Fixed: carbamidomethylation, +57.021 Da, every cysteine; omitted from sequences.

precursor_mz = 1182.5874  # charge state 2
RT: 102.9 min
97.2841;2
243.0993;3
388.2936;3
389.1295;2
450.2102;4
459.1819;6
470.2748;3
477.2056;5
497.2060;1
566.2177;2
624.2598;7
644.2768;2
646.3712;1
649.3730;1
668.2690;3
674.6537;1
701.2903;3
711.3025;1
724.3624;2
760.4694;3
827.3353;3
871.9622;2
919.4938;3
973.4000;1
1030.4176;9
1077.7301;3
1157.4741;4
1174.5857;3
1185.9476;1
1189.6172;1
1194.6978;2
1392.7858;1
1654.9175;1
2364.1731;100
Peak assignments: b2 at 243.0993, y3 at 388.2936, b4-H2O at 459.1819, b4 at 477.2056, b5 at 624.2598, y5 at 646.3712, b6 at 711.3025, b8 at 973.4000, b9 at 1030.4176
Putative peptide: [Acetyl]-AESFFSDFGLLWYLEELKK - 90%
Modified residues: acetylation on the N-terminus; Molecular formula: C115H162N22O32; Monoisotopic mass: 2363.1726 Da; Mass error: -5.2 ppm; Cleavages seen: 8 of 18; Neutral mass: 2363.160 Da

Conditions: Source organism: Bos taurus. Proteolytic enzyme: trypsin. Spectra from timsTOF Pro.